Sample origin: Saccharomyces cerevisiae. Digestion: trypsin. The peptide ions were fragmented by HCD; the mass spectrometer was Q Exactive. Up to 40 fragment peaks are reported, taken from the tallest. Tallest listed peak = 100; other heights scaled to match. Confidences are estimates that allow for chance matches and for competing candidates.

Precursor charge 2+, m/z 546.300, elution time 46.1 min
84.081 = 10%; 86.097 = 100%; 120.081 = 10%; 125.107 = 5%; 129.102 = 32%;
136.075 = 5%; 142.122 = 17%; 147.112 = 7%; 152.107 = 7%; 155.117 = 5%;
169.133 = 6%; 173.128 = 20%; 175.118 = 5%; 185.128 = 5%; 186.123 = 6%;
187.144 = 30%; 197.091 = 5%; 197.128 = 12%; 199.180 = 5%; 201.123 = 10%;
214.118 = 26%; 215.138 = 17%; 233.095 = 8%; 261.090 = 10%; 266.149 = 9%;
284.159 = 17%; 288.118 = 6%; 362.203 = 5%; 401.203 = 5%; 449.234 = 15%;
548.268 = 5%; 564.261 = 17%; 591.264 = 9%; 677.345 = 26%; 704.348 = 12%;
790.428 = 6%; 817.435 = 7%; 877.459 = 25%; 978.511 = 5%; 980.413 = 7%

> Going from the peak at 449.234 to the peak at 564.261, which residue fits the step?
Gap: 115.027 | Match: aspartate (D) | Residue mass: 115.027

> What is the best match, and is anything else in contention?
LTSIIDSNTK (almost certain)

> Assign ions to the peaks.
84.081 is Imm-K-NH3 | 86.097 is Imm-L/I | 129.102 is y1-H2O | 147.112 is y1 | 173.128 is int. SI-CO | 187.144 is a2 | 197.128 is b2-H2O | 201.123 is int. SI | 215.138 is b2 | 284.159 is b3-H2O | 362.203 is y3 | 449.234 is y4 | 564.261 is y5 | 677.345 is y6 | 790.428 is y7 | 877.459 is y8 | 978.511 is y9

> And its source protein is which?
Styryl dye vacuolar localization protein 3 (SVL3, Q03088), residues 100 to 109.

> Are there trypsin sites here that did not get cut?
None present.